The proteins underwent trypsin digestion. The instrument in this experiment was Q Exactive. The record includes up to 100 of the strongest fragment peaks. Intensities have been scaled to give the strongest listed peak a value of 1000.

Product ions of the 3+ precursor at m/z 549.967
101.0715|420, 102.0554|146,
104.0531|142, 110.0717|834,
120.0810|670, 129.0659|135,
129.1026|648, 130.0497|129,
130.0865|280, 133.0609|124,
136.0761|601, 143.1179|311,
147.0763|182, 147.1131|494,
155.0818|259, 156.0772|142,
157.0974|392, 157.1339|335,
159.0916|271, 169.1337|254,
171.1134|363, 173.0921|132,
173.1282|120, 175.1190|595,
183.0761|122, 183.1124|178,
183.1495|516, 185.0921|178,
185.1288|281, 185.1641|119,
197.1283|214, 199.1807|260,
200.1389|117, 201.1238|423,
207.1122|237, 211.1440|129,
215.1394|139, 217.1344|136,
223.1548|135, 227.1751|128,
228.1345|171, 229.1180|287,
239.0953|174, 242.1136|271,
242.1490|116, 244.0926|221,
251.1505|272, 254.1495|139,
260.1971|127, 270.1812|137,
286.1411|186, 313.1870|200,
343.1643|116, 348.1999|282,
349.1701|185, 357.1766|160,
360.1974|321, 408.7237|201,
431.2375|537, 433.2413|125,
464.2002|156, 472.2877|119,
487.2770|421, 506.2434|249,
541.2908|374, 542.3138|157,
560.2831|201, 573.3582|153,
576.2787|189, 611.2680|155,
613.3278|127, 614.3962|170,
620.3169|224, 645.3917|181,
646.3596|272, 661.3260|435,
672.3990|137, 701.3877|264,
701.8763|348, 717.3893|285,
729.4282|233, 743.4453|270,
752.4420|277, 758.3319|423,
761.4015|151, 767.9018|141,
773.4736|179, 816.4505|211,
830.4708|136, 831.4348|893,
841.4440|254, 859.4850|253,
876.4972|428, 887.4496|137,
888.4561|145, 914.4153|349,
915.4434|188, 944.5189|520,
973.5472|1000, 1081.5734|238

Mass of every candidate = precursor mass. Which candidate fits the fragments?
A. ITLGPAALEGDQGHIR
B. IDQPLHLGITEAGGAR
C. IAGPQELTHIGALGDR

The answer is B. Ion matches (b and y): 4 for A, 14 for B and 5 for C.

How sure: secure, 99%
Fragment ions: 101.07 is Q immonium, 102.06 is E immonium, 110.07 is H immonium, 175.12 is y1, 201.12 is a2, 229.12 is b2, 348.20 is int. PLH, 357.18 is b3, 360.20 is y4, 431.24 is y5, 541.29 is y11(2+), 560.28 is y6, 646.36 is y13(2+), 661.33 is y7, 701.39 is y14-H2O(2+), 701.88 is b14(2+), 767.90 is y15(2+), 831.43 is y9, 944.52 is y10, 1081.57 is y11
Probable co-eluting peptide: SPGVFFDSDK (2+), giving 147.11 is y1, 185.09 is b2, 242.11 is b3, 349.17 is y3, 464.20 is y4, 611.27 is y5, 758.33 is y6